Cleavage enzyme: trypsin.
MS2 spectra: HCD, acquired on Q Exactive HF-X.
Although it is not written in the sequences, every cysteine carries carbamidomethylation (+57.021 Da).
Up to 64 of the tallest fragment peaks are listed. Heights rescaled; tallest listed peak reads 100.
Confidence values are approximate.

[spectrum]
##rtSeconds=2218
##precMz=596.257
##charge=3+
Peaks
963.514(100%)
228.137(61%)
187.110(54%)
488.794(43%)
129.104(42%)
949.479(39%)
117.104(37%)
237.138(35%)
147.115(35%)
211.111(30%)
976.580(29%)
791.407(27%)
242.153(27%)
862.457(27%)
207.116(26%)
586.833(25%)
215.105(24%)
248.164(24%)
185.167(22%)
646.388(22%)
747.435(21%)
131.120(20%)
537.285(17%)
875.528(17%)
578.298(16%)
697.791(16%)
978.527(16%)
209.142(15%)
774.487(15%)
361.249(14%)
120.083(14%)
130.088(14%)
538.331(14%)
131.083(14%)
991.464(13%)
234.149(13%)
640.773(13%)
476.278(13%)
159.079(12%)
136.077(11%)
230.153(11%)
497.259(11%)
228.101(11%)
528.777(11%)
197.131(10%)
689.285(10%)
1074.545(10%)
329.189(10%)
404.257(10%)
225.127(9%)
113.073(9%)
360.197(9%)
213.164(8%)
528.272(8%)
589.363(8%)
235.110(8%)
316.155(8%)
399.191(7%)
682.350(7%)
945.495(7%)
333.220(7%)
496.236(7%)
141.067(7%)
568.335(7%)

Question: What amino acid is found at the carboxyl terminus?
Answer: K (lysine).

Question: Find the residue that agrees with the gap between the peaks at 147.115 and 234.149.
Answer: The gap comes to 87.034. The residue that fits is serine (S), residue mass 87.032.

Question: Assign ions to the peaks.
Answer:
  147.115 y1
  234.149 y2
  333.220 y3
  682.350 y6
  991.464 y9
  496.236 y9 2+
  640.773 y11 2+
  697.791 y12 2+
  159.079 b2
  129.104 y1-H2O
  130.088 y1-NH3
  689.285 y12-NH3 2+
  141.067 b2-H2O
  228.101 b3-H2O
  131.083 a2
  120.083 immonium F

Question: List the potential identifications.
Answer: GTSFNCEN[Deamidated]GHSFDVSK
Chance of being right: 95%
Lower-ranked matches: none close